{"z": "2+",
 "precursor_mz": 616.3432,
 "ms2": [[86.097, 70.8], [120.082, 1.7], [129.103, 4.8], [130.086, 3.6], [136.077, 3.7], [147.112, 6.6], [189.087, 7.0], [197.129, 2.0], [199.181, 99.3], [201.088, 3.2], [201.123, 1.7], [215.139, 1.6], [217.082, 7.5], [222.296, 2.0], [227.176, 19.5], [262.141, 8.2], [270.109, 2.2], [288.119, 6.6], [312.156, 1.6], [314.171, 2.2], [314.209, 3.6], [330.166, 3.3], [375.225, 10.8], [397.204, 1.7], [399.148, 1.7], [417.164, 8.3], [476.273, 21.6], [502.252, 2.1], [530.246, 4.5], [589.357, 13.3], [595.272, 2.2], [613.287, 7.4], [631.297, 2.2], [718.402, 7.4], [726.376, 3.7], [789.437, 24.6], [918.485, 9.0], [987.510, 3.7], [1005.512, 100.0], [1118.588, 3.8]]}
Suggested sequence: LISEAELTLDK
Reliability: almost certain
Competing matches: -
Mass error: +0.9 ppm
Bond coverage: 10 of 10
Precursor neutral mass: 1230.672 Da
Order taken from the database: none
Annotated peaks: 1005.512 = y9, 199.181 = a2, 86.097 = imm. L/I, 789.437 = y7, 476.273 = y4, 227.176 = b2, 589.357 = y5, 375.225 = y3, 918.485 = y8, 417.164 = internal SEAE, 262.141 = y2, 217.082 = internal SE, 718.402 = y6, 189.087 = internal SE-CO, 147.112 = y1, 288.119 = internal SEA, 129.103 = y1-H2O, 1118.588 = y10, 987.510 = y9-H2O, 130.086 = y1-NH3, 314.209 = b3, 330.166 = internal ISE, 201.088 = internal EA, 314.171 = internal AEL, 270.109 = internal SEA-H2O, 197.129 = internal LT-H2O, 201.123 = internal IS, 215.139 = internal LT, 312.156 = internal ISE-H2O

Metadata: Origin (species): Verticillium dahliae JR2. Conditions of this sample: strain: JR2; material: mycelium; medium: potato dextrose medium; time: 72 h growth; extract: GFP-Trap affinity pull-down. Protein digestion was performed with trypsin. Mass spectrometer used: Q Exactive HF. Multiply charged fragments may be listed at their singly charged m/z, since the data were charge-deconvoluted.